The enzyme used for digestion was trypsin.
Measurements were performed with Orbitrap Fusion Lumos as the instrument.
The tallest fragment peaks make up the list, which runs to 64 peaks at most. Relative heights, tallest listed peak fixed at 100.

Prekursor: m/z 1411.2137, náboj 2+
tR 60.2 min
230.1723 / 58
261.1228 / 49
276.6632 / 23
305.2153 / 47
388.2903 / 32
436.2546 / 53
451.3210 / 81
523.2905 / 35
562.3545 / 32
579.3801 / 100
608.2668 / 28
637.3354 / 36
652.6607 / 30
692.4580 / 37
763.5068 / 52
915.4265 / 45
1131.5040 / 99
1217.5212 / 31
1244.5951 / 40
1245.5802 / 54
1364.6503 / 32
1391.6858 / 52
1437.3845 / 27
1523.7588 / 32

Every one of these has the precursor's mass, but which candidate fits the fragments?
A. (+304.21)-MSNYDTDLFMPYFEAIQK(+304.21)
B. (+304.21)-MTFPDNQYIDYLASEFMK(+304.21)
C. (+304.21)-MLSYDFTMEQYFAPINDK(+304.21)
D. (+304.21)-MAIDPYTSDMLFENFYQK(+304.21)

Answer: A
Number of matched b and y ions: 10 for A, 2 for B, 2 for C and 4 for D.

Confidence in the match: 99%
Ion assignments: 579.3801: y2; 1131.5040: b7; 451.3210: y1; 436.2546: b1; 763.5068: y4; 261.1228: internal PY; 305.2153: whole tag; 915.4265: b5; 1244.5951: b8; 692.4580: y3; 637.3354: b3; 523.2905: b2; 562.3545: y2-NH3